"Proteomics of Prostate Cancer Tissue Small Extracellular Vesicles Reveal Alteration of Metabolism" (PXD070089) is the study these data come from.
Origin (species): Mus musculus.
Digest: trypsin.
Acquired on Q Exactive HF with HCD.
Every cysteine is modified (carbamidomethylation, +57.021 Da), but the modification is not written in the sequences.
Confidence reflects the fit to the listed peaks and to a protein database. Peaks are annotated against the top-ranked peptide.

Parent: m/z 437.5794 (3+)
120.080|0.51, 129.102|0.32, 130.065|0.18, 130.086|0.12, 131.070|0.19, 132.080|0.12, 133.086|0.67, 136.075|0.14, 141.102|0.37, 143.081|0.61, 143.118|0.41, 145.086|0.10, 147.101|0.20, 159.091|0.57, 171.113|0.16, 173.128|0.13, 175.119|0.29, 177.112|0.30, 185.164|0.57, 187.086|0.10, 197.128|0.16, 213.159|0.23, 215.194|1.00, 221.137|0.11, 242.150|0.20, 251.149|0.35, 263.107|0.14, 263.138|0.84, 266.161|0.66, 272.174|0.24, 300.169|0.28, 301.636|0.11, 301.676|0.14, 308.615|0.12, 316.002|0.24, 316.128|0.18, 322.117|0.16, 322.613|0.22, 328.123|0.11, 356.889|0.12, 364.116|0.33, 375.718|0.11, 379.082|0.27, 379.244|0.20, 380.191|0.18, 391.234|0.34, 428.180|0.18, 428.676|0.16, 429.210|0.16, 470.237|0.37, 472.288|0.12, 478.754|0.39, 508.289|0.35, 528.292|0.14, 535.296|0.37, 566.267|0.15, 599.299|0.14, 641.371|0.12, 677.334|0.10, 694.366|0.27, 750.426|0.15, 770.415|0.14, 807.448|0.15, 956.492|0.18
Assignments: y2 +PF 263.138; y3 +K 391.234; y4 +H 528.292; y5 +L 641.371; y6 +E 770.415; y7 +W 956.492; y7²⁺ 478.754; y8²⁺ +L 535.296; b2 +AA 143.081; b3 +V 242.150; y7-NH3²⁺ 470.237; int LHK 379.244; int ELH 380.191; int LWE 429.210; int ELHK 508.289; int WELH 566.267; Imm-F 120.080; Imm-W 159.091
Rank 1: AAVLWELHKPF (firm, 99%)
Modified residues: none; Precursor error: -1.5 ppm; Backbone bonds with an ion: 8 of 10; Observed mass: 1309.716 Da; Peptide ends: one end was not made by the enzyme; Order taken from the database: P10-F11